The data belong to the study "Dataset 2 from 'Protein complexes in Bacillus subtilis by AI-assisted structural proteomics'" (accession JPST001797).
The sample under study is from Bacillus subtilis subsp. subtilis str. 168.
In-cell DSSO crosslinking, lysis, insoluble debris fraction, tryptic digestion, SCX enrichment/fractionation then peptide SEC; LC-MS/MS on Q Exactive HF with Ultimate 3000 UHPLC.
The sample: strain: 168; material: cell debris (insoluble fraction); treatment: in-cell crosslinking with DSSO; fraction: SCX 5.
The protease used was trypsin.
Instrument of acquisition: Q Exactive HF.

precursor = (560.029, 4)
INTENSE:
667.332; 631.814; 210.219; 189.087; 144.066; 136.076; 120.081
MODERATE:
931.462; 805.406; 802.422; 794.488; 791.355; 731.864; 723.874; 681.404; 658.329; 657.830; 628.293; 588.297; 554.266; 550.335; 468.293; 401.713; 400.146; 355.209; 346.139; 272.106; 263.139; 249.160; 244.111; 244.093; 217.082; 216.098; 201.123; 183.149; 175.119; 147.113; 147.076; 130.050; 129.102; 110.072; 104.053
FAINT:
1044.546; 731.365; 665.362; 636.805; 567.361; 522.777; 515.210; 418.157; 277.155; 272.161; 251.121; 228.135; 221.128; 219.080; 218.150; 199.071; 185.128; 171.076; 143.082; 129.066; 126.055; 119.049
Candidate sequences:
  NESSPIYLASMLEHDYLVR (very high)
Mods: none
Chemical formula: C99H153N25O32S
Theoretical neutral mass: 2236.0834 Da
Share of listed intensity explained: 57%
Bonds covered: 14 of 18
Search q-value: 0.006
Protein: Uncharacterized lipoprotein YerH (yerH, O34629)
Species: Bacillus subtilis
Stretches of unproven order: N1-E2, Y16-V18
Matched peaks:
  104.053 Imm-M
  110.072 Imm-H
  136.076 Imm-Y
  175.119 y1
  185.128 LA internal
  189.087 ES-CO internal
  199.071 ES-H2O internal
  216.098 a2
  217.082 ES internal
  219.080 SM internal
  244.093 b2
  249.160 IY-CO internal
  272.161 LAS internal
  277.155 IY internal
  400.146 b4-H2O
  401.713 y6++
  418.157 b4
  515.210 b5
  522.777 y8++
  550.335 y4
  588.297 y9++
  628.293 b6
  631.814 y10++
  658.329 y11-H2O++
  665.362 y5
  667.332 y11++
  723.874 y12++
  791.355 b7
  802.422 y6
  805.406 y13++
  931.462 y7
  1044.546 y8